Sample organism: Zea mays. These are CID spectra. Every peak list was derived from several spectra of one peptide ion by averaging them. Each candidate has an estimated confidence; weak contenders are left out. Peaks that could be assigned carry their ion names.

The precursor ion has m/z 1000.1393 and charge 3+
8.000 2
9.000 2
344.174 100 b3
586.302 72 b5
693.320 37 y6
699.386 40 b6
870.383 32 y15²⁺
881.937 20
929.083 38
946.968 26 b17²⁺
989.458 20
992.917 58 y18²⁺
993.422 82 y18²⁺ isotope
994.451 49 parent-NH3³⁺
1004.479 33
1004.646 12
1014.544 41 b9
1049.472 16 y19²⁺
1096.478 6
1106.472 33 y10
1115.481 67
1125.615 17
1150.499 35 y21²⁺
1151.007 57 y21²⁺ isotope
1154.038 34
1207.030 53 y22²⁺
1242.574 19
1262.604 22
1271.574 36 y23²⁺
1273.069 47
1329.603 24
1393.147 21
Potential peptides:
#1 TLEIELAMLSSAHHVEMNPSDAGFQDR	highly likely
PTMs: none; Formula: C127H200N36O44S2; Calculated monoisotopic mass: 2997.3961 Da; Order not shown by the fragments: T1-E3, A7-M8, S10-A12, H13-M17, N18-D21, A22-R27